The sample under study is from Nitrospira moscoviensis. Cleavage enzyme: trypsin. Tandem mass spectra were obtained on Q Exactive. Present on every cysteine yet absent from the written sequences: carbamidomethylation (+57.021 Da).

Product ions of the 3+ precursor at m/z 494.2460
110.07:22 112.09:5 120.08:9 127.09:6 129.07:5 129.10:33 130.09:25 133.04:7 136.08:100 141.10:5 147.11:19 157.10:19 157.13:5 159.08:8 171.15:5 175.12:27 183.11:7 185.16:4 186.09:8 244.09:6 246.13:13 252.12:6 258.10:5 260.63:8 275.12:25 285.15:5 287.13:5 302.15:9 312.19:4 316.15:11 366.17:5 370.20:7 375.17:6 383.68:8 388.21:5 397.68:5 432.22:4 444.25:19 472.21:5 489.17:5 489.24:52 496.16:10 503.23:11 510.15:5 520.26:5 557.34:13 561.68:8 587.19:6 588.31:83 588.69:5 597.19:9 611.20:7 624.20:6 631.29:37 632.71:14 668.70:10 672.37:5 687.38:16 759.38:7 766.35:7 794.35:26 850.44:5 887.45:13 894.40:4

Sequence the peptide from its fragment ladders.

The precursor's neutral mass is 1479.716 Da, given m/z 494.2460 and charge 3+.

Reading from the C-terminal end, the y series starts at water plus a proton (19.018):
y1 175.12: +156.10 = R
y3 432.22: +257.10 = a gap that could be A + W, or C(+57.02) + P, or E + Q
y4 489.24: +57.02 = G
y5 588.31: +99.07 = V
y6 687.38: +99.07 = V
y7 850.44: +163.06 = Y
From the last y ion to the whole peptide (MH+): 630.28 = a gap, not read here

b series, read from the N-terminus, starting from a proton (1.007):
b2 275.12: +274.11 = tentatively H + H
b3 388.21: +113.09 = L/I
b4 503.23: +115.02 = D
b5 631.29: +128.06 = Q
b6 794.35: +163.06 = Y

What the steps support is [gap 274.11]LDQYVVG[gap 257.10]R; they leave the rest open. L stands for leucine or isoleucine, which have the same mass.

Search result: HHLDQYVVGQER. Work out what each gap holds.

274.11: HH, 274.118 by calculation
257.10: QE, 257.101 by calculation
Whole peptide: calculated 1479.722 Da, measured 1479.716.

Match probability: 99%
Interpreted peaks:
136.08 Imm-Y
588.31 y5
489.24 y4
631.29 b5
129.10 internal-VG-CO
175.12 y1
794.35 b6
275.12 b2
110.07 Imm-H
157.10 internal-VG
687.38 y6
503.23 b4
316.15 b5^2
186.09 internal-GQ
370.20 b3-H2O
766.35 a6
252.12 b4^2
244.09 internal-DQ
287.13 y2-NH3
388.21 b3
850.44 y7
112.09 Imm-R-NH3
397.68 b6^2
472.21 y4-NH3
285.15 internal-VGQ
432.22 y3